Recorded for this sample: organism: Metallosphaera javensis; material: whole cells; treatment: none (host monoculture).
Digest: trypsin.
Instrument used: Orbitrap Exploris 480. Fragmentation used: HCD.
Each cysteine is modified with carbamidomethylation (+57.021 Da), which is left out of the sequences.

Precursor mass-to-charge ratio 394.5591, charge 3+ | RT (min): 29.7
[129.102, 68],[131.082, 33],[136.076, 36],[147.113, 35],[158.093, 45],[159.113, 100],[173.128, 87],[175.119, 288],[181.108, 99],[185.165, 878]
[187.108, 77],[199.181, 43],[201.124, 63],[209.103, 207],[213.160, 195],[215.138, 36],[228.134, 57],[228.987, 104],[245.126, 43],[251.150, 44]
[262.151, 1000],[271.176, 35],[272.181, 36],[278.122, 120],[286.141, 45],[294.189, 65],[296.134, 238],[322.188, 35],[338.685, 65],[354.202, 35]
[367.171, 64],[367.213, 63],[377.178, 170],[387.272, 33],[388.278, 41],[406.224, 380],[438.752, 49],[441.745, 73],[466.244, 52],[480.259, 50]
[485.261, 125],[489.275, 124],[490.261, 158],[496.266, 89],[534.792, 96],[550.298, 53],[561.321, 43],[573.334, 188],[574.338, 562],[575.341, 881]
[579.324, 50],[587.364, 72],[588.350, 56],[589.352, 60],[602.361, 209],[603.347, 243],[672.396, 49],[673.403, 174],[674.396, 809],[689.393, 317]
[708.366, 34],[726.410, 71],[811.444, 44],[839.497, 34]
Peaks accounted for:
175.119  y1
262.151  y2
377.178  y3
490.261  y4
603.347  y5
811.444  y7
406.224  y7++
441.745  y8++
485.261  y9++
534.792  y10++
213.160  b2
579.324  b6
158.093  y1-NH3
245.126  y2-NH3
561.321  b6-H2O
185.165  a2
159.113  internal-VS-CO
181.108  internal-AH-CO
187.108  internal-VS
209.103  internal-AH
296.134  internal-SAH
322.188  internal-HAL
367.171  internal-SAHA
Sequence: IVSAHALLN[Deamidated]SR (0.99)
Monoisotopic mass: 1180.6564 Da | Precursor error: -0.8 ppm | Neutral mass: 1180.655 Da | Stretches of unproven order: H5-A6